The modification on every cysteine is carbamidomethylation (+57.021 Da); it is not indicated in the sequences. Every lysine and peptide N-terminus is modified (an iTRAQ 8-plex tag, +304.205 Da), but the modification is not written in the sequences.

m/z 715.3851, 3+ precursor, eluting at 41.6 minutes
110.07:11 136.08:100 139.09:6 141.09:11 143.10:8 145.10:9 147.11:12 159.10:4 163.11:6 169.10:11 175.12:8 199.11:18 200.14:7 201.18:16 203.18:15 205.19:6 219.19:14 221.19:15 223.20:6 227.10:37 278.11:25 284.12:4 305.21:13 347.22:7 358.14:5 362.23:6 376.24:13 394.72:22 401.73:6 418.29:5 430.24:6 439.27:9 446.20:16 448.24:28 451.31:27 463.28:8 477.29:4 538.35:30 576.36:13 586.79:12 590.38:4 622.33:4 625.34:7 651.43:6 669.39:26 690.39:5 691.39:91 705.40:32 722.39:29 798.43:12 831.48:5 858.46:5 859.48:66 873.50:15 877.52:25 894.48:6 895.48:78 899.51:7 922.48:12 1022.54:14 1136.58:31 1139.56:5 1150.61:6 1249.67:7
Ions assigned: 451.31 = y1 +K | 538.35 = y2 +S | 669.39 = y3 +M | 798.43 = y4 +E | 895.48 = y5 +P | 448.24 = y5^2+ | 362.23 = b1 +G | 463.28 = b2 +T | 576.36 = b3 +I | 691.39 = b4 +D | 859.48 = b6 +PA | 1022.54 = b7 +Y | 1136.58 = b8 +N | 1249.67 = b9 +I | 831.48 = a6 | 169.10 = PA internal | 199.11 = PE-CO internal | 227.10 = PE internal | 278.11 = YN internal | 284.12 = DPA internal | 358.14 = PEM internal | 446.20 = PAYN internal | 136.08 = immonium Y
First choice: GTIDPAYNIPEMSK - very strong, 99%
Modifications: only the fixed ones
Elemental formula: C81[13C]14H154N22[15N]2O29S
Monoisotopic mass: 2143.1445 Da
Error: -5.1 ppm
Intensity explained: 61%
Backbone bonds with an ion: 12 of 13
Neutral mass: 2143.133 Da

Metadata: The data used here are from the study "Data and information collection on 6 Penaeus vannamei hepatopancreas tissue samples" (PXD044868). Source species: Penaeus vannamei. Recorded for this sample: material: hepatopancreas; treatment: white spot syndrome virus infection; time: 12 h post infection. The proteins were cleaved with trypsin. The instrument used was Q Exactive HF.